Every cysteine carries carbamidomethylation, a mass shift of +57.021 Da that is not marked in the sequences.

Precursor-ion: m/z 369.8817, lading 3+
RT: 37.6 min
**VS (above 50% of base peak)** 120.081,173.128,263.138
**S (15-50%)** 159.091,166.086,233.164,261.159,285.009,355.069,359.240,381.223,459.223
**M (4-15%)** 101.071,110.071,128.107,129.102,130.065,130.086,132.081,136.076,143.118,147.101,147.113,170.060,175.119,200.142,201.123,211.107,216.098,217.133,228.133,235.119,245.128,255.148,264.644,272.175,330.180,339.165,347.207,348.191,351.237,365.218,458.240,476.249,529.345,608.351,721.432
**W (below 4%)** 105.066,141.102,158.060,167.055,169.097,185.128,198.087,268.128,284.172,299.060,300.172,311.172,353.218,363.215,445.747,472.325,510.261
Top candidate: SIWLNLPHK
Est. probability: 0.99
Elemental formula: C53H82N14O12
Precursor error: -0.4 ppm
Matched intensity: 22%
Bonds covered: 6 of 8
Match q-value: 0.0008
Labelled peaks: immonium H (110.07), y1-H2O (129.10), y1-NH3 (130.09), y1 (147.11), immonium W (159.09), a2 (173.13), b2 (201.12), y2 (284.17), y3-H2O (363.22), y3 (381.22), y7-NH3++ (445.75), y5 (608.35), y6 (721.43)

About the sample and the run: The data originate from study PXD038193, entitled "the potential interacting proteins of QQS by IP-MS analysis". This one is from Arabidopsis thaliana. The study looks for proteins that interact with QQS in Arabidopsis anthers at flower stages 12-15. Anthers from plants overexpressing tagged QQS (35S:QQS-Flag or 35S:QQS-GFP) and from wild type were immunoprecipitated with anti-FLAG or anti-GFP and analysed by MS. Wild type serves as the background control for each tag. Proteins were subjected to digestion with trypsin. Tandem mass spectra were obtained on LTQ by means of HCD fragmentation.